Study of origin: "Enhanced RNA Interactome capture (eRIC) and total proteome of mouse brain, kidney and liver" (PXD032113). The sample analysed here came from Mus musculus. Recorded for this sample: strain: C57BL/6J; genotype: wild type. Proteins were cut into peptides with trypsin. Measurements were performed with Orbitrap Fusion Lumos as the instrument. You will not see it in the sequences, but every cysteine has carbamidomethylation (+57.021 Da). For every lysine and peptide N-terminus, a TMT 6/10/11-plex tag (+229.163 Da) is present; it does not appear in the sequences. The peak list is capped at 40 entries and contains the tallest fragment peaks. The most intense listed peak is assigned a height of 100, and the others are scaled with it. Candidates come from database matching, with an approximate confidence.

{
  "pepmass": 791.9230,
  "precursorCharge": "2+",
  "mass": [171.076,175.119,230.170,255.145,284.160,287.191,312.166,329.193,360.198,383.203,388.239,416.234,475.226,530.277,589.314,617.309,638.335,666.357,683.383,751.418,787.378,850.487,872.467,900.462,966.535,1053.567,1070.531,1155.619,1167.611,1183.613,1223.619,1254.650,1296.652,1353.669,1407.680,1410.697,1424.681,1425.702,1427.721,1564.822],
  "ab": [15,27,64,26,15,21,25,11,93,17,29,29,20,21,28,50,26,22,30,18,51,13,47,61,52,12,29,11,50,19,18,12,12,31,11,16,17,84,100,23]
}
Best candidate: GEGGSP[Oxidation]GLP[Oxidation]GIAGPR
Assignment confidence: more likely than not
Also possible: nothing close
Fragment assignments:
230.170: whole tag
900.462: b8
966.535: y10
787.378: b7
1167.611: y13
617.309: b5
872.467: a8
683.383: y7
416.234: b2
1070.531: b10
388.239: a2
589.314: a5
175.119: y1
255.145: y2-NH3
312.166: y3-NH3
666.357: y7-NH3
287.191: b1
530.277: b4
1183.613: b11
383.203: y4-NH3
284.160: int P[Oxidation]GL
171.076: int P[Oxidation]G
1296.652: y14
1053.567: y11
1254.650: b12
329.193: y3
1155.619: a11